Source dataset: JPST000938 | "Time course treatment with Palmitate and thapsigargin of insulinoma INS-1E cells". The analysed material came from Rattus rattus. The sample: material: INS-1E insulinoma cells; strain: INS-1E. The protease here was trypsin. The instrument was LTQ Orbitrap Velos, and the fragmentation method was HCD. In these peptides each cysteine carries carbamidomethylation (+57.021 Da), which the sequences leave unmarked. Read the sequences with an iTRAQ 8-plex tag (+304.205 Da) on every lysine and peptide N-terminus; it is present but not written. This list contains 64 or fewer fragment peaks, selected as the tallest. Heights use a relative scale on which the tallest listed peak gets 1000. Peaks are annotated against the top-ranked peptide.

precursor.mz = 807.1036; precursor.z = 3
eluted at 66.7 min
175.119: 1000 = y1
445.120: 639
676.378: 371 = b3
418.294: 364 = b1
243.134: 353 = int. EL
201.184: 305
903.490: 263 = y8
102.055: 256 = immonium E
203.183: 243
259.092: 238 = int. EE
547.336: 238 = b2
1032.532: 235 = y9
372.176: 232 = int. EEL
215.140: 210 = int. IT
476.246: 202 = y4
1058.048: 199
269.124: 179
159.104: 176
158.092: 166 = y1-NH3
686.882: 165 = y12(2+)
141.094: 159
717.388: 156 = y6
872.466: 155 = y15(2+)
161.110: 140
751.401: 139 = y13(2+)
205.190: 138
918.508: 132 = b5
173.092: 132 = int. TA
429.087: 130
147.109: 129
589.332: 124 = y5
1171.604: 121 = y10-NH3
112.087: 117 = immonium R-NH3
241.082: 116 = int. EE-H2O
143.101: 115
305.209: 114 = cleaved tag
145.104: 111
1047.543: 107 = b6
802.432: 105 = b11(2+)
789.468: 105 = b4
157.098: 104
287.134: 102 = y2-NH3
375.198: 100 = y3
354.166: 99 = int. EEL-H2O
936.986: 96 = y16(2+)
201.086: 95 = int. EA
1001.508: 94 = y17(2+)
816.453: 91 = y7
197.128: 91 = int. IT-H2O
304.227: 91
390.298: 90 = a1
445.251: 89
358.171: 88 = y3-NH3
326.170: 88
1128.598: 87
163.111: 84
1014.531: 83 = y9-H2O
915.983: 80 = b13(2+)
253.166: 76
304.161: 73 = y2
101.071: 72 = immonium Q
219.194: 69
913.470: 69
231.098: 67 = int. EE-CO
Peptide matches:
1. IEELEEALRESVQITAER	0.99
Elemental formula: C96[13C]7H175N28[15N]O37
Monoisotopic mass: 2418.2909 Da
Mass error: -0.8 ppm
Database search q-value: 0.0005
Source protein: ELKS/RAB6-interacting/CAST family member 1 (Erc1, A0A8I6GKZ4)
Residues: 843-860
Measured neutral mass: 2418.289 Da